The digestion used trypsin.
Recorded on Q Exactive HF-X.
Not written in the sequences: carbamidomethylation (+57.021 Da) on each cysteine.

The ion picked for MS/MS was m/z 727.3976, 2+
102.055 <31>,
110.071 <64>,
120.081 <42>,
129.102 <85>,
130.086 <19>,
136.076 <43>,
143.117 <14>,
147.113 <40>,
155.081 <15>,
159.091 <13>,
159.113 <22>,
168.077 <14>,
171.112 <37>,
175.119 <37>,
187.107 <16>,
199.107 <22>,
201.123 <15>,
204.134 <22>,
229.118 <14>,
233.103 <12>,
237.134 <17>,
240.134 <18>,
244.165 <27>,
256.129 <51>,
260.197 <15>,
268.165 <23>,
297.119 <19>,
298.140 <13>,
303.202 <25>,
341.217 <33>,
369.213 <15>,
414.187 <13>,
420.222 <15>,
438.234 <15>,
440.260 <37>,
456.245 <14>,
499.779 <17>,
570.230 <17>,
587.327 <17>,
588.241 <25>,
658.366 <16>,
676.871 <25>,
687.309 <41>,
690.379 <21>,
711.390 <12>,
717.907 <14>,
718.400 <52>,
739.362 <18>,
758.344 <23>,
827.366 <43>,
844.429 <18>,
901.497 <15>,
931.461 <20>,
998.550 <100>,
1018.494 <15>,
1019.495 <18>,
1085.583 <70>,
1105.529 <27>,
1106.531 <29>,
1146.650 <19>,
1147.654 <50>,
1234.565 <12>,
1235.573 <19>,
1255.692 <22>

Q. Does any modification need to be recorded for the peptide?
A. No, there is none to report.

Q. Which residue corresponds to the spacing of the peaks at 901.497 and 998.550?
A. The spacing comes out at 97.053. That corresponds to proline (P), residue mass 97.053.

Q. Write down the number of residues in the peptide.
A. Peptide length = 14 residues.

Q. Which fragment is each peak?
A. E immonium = 102.055; y1-H2O = 129.102; y1-NH3 = 130.086; y1 = 147.113; a2 = 171.112; b2 = 199.107; b3 = 256.129; y2 = 260.197; int(PGL) = 268.165; int(PAE) = 298.140; a4 = 341.217; b4 = 369.213; b5-H2O = 438.234; b5 = 456.245; y9++ = 499.779; y13++ = 676.871; y8 = 901.497; y9 = 998.550; y10 = 1085.583; b11-NH3 = 1106.531; y12 = 1255.692

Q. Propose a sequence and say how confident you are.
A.
* TPGLSPAEEQLALK (confidence 99%)